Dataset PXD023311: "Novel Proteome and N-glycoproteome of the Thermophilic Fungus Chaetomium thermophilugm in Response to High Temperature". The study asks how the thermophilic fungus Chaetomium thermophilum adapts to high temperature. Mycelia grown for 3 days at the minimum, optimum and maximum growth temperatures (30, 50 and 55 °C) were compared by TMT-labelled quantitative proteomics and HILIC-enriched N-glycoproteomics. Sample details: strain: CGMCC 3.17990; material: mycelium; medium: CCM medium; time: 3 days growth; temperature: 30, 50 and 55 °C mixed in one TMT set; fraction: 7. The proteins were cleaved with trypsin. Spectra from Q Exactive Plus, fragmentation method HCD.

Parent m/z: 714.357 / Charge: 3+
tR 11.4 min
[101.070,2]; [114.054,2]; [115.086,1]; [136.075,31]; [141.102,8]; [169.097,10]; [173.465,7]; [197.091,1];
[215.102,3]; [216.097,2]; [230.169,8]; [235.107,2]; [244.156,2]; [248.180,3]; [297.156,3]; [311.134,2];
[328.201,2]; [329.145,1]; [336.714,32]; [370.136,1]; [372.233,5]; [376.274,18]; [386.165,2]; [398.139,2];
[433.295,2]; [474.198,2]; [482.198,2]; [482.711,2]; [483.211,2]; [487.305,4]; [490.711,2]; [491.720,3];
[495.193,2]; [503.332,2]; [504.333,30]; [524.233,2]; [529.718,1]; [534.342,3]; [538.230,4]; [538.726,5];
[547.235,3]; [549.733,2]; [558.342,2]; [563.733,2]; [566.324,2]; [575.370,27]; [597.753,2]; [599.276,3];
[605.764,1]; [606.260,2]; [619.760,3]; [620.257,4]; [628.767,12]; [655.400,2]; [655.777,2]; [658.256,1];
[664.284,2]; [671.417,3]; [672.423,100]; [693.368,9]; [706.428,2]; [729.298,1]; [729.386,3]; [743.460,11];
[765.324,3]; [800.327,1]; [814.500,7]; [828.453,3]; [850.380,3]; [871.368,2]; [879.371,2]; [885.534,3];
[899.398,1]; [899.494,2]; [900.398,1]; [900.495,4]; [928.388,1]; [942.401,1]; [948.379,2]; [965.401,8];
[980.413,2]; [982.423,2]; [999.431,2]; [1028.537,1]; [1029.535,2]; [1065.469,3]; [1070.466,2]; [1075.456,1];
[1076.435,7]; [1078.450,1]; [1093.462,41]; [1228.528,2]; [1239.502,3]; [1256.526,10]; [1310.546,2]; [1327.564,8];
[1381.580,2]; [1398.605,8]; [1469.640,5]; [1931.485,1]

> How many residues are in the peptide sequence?
It has 18 residues.

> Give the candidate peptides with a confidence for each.
(ac)-ATNGNVNHDQYAAAPAQK(tmt)
Posterior probability: 0.99
Runners-up: none in contention

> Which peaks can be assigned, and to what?
- 101.07: imm. Q
- 114.05: b1
- 136.08: imm. Y
- 141.10: int AP-CO
- 169.10: int AP
- 197.09: b2-H2O
- 215.10: b2
- 216.10: int TN
- 230.17: tag ion
- 235.11: int YA
- 244.16: y2-NH3^2+
- 297.16: int PAQ
- 311.13: b3-H2O
- 328.20: y4-NH3^2+
- 329.15: b3
- 336.71: y4^2+
- 372.23: y5^2+
- 376.27: y1
- 386.17: b4
- 474.20: b9-H2O^2+
- 482.20: b5-H2O
- 483.21: b9^2+
- 487.31: y2-NH3
- 495.19: int NHDQ
- 504.33: y2
- 538.23: b10-H2O^2+
- 538.73: b10-NH3^2+
- 547.24: b10^2+
- 558.34: y3-NH3
- 575.37: y3
- 599.28: b6
- 619.76: b11-H2O^2+
- 620.26: b11-NH3^2+
- 628.77: b11^2+
- 655.40: y4-NH3
- 655.78: b12-NH3^2+
- 664.28: b12^2+
- 672.42: y4
- 743.46: y5
- 814.50: y6
- 850.38: b8
- 885.53: y7
- 948.38: b9-NH3
- 965.40: b9
- 1065.47: a10
- 1075.46: b10-H2O
- 1076.44: b10-NH3
- 1093.46: b10
- 1228.53: a11
- 1239.50: b11-NH3
- 1256.53: b11
- 1310.55: b12-NH3
- 1327.56: b12
- 1381.58: b13-NH3
- 1398.61: b13
- 1469.64: b14

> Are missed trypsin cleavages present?
Missed cleavages: none.